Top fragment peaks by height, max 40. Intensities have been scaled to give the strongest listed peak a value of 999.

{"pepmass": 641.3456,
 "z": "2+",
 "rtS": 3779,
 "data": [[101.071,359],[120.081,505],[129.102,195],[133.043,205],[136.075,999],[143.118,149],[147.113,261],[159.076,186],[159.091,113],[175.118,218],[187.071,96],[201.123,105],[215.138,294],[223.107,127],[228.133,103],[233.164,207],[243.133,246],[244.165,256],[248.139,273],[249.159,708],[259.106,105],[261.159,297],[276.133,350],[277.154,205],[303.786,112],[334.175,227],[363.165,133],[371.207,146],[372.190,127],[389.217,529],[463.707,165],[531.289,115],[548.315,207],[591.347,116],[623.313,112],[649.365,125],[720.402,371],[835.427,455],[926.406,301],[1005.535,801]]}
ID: YLGLDATPYLR
Certainty: confident, 99%
Next best: none close
Modified residues: none
Molecular formula: C60H92N14O17
Calculated monoisotopic mass: 1280.6765 Da
Mass error: +0.1 ppm
Bonds covered: 7 of 10
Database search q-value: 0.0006
Source protein: Deoxyribonuclease TATDN1 (LOC116291154, A0A6P8HN93)
Protein positions: 24-34
Observed mass: 1280.677 Da
Order not fixed by the main ion series: Y1-L2, P8-L10
Assignments: immonium Y (136.075), int(DA-CO) (159.076), y1 (175.118), int(DA) (187.071), a2 (249.159), b2 (277.154), b3 (334.175), y4-NH3 (531.289), y4 (548.315), y5 (649.365), y6 (720.402), y7 (835.427), y9 (1005.535)

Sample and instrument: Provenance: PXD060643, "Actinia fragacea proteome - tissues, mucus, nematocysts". The sample analysed here came from Actinia fragacea. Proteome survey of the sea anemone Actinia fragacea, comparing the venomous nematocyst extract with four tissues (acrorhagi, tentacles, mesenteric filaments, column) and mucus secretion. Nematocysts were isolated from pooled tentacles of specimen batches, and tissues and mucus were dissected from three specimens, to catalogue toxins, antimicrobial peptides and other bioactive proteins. Sample details: material: nematocysts; extract: SDT buffer protein extract, trypsin digest. Protease: trypsin. Tandem mass spectra were obtained on Q Exactive HF.